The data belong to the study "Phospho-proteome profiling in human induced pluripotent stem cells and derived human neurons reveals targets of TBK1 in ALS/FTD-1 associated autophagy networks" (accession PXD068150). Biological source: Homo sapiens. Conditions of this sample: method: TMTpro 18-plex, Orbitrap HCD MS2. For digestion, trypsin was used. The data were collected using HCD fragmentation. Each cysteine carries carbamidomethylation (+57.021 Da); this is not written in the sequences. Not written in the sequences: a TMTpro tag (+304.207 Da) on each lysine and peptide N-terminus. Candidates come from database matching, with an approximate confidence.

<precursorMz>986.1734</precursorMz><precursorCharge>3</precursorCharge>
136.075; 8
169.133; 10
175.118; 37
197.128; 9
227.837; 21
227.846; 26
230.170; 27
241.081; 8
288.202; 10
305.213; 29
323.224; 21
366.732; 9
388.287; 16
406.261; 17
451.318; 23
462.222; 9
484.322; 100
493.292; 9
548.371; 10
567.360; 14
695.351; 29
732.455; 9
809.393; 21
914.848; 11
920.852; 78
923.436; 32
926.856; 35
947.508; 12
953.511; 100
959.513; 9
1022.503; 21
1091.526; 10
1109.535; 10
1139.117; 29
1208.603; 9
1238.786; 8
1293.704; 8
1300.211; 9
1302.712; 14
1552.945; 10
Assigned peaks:
mz,ion
175.118,y_1
288.202,y_2
484.322,y_4
406.261,b_1
493.292,b_2
695.351,b_4
809.393,b_5
923.436,b_6
1022.503,b_7
1109.535,b_8
1208.603,b_9
567.360,y_5-H3PO4
1091.526,b_8-H2O
953.511,prec-H3PO4³⁺
169.133,int PV-CO
197.128,int PV
305.213,intact tag
Putative peptide: TSSDNNVSVTNVS[Phospho]VAKT[Phospho]PVLR (confidence 70%); else TSSDNNVSVT[Phospho]NVSVAKT[Phospho]PVLR (confidence 30%)
Positional isomers that this scan does not fully resolve.
Protein: RecQ-like DNA helicase BLM (BLM, P54132)